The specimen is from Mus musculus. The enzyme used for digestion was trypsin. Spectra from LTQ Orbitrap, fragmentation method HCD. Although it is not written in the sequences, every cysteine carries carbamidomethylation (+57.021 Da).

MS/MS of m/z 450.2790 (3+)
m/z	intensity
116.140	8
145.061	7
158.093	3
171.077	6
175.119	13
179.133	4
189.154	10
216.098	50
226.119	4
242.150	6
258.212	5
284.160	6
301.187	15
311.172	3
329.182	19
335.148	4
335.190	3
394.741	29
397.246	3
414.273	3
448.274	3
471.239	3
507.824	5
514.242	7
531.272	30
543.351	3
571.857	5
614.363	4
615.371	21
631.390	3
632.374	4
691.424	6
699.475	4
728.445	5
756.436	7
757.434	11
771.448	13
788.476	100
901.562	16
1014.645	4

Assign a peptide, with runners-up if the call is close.
1. [Dimethyl:2H(4)]-SSGALLPK[Dimethyl:2H(4)]PQMR | good

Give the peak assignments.
145.061 internal SG, 158.093 y1-NH3, 175.119 y1, 179.133 a2, 216.098 internal SGA, 226.119 internal PQ, 242.150 internal GAL, 258.212 internal PK[Dimethyl:2H(4)], 329.182 internal SGAL, 335.190 b4, 394.741 y6 2+, 448.274 b5, 507.824 y8 2+, 514.242 y4-NH3, 531.272 y4, 543.351 y9 2+, 571.857 y10 2+, 614.363 internal PK[Dimethyl:2H(4)]PQM, 615.371 y11 2+, 691.424 y5, 771.448 y6-NH3, 788.476 y6, 901.562 y7, 1014.645 y8

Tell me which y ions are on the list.
y1, y4, y5, y6, y7, y8, y9, y10 and y11.

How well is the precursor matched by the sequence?
Calculated m/z: 450.2789; error: +0.3 ppm.

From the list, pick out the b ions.
b4 and b5.

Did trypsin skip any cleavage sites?
Zero.